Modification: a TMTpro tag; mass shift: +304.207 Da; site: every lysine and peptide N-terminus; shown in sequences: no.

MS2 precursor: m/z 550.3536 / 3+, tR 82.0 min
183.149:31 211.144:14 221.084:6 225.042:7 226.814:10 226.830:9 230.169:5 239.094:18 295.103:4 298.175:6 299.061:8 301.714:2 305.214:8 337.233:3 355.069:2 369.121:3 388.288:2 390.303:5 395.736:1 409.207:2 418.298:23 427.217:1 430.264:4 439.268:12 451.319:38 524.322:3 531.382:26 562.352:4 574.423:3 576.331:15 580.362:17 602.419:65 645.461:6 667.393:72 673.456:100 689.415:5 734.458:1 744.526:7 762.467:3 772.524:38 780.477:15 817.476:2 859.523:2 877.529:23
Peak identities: 451.319 y1 | 580.362 y2 | 667.393 y3 | 780.477 y4 | 877.529 y5 | 439.268 y5²⁺ | 524.322 y7²⁺ | 418.298 b1 | 531.382 b2 | 602.419 b3 | 673.456 b4 | 772.524 b5 | 562.352 y2-H2O | 762.467 y4-H2O | 859.523 y5-H2O | 430.264 y5-H2O²⁺ | 390.303 a1 | 574.423 a3 | 645.461 a4 | 744.526 a5 | 183.149 internal-PL-CO | 211.144 internal-PL | 298.175 internal-PLS | 427.217 internal-PLSE | 305.214 cleaved tag
Best match: LLAAVPLSEK
Est. probability: 0.99
Lower-ranked matches: none close
Modifications: only the fixed ones; Elemental formula: C64[13C]14H135N13[15N]4O20; Precursor error: -1.9 ppm; Intensity explained: 83%; Cleavages seen: 9 of 9; Neutral mass: 1648.039 Da

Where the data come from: Digestion was done with trypsin. Mass spectrometer: Orbitrap Fusion Lumos.